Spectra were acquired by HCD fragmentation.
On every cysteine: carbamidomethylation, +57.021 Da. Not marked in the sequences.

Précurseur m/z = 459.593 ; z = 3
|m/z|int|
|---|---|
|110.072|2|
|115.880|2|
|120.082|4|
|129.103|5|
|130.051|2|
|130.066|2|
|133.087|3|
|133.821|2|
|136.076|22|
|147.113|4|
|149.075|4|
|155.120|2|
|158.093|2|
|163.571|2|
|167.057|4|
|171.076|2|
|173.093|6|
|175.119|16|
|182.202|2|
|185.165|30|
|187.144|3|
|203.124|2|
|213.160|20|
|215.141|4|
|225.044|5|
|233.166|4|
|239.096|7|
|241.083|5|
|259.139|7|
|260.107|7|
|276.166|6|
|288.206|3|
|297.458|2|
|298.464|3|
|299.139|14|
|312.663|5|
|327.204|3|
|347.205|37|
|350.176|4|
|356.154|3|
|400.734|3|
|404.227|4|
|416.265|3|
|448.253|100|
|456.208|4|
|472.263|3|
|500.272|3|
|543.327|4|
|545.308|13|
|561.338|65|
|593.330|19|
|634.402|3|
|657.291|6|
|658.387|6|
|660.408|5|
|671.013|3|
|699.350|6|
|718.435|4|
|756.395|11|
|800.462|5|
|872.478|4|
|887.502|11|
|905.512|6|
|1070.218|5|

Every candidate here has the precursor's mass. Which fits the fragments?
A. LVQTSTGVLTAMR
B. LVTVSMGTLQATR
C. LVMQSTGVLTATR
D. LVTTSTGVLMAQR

(C)
For the b and y ions, the match counts are 2 for A, 4 for B, 9 for C and 2 for D.

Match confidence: very high, 99%
Ion assignments: {"y1-NH3": 158.093, "int. TA": 173.093, "y1": 175.119, "a2": 185.165, "int. LT-CO": 187.144, "b2": 213.160, "int. LT": 215.141, "y2-NH3": 259.139, "int. MQ": 260.107, "y2": 276.166, "y3": 347.205, "y8-H2O++": 400.734, "y4": 448.253, "b4": 472.263, "y5-H2O": 543.327, "y5": 561.338, "y6": 660.408, "b7-H2O": 699.350, "y8-H2O": 800.462, "y9-H2O": 887.502, "y9": 905.512}